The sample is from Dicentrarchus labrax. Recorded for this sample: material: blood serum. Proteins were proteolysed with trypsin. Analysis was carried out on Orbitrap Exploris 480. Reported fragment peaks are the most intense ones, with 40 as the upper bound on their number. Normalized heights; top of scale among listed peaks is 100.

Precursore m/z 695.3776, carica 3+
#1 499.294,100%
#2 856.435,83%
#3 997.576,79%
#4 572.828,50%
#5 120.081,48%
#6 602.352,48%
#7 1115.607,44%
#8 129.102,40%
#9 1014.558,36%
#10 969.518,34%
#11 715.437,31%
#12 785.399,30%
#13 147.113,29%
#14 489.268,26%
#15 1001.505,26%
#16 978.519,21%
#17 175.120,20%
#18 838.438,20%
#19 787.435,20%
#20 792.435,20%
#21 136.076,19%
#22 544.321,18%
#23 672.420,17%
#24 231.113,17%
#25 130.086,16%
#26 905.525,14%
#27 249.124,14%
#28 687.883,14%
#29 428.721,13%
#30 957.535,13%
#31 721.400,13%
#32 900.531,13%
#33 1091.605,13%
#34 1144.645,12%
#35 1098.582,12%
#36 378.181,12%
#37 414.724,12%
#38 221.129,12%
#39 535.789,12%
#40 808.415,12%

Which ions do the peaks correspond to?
[(856.435, "b8"), (602.352, "y5"), (1115.607, "y10"), (129.102, "y1-H2O"), (1014.558, "y9"), (969.518, "b9"), (715.437, "y6"), (785.399, "b7"), (147.113, "y1"), (489.268, "y4"), (792.435, "b8-CH4SO"), (130.086, "y1-NH3"), (905.525, "b9-CH4SO"), (428.721, "b8²⁺"), (957.535, "y8"), (721.400, "b7-CH4SO"), (1098.582, "y10-NH3"), (535.789, "b10²⁺")]

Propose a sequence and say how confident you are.
LRM[Oxidation]PVGDAITGNQILDQVK
P(correct): 99%

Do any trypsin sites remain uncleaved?
Number missed: 1, directly after R2.

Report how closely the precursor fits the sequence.
Using the theoretical m/z of 695.3771, one obtains an error of +0.7 ppm.